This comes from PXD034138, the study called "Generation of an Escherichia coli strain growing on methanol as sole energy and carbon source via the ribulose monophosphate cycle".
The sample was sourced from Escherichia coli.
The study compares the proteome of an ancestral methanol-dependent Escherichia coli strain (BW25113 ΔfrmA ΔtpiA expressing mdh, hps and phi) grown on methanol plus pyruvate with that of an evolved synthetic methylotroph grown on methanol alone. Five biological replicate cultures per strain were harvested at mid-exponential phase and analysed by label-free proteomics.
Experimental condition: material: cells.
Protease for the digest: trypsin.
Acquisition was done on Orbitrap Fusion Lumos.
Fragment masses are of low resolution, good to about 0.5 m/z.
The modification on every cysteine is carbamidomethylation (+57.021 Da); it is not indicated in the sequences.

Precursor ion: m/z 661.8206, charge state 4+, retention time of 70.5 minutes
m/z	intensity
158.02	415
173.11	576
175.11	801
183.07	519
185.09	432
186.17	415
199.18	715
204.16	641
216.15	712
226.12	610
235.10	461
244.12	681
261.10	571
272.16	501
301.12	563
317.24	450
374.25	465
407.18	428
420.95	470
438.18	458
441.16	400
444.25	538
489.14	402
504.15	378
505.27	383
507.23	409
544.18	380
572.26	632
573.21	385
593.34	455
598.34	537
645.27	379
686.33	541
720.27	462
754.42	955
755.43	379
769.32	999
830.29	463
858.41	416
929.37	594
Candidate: RTDAQNTAAYIGN[Deamidated]GDRAETYTGGLK (0.40)
Fragment annotation:
317.24	y3
374.25	y4
444.25	b4
572.26	b5
686.33	b6
720.27	y14²⁺
769.32	b7-H2O
858.41	b8 or y16²⁺
929.37	b9 or y18²⁺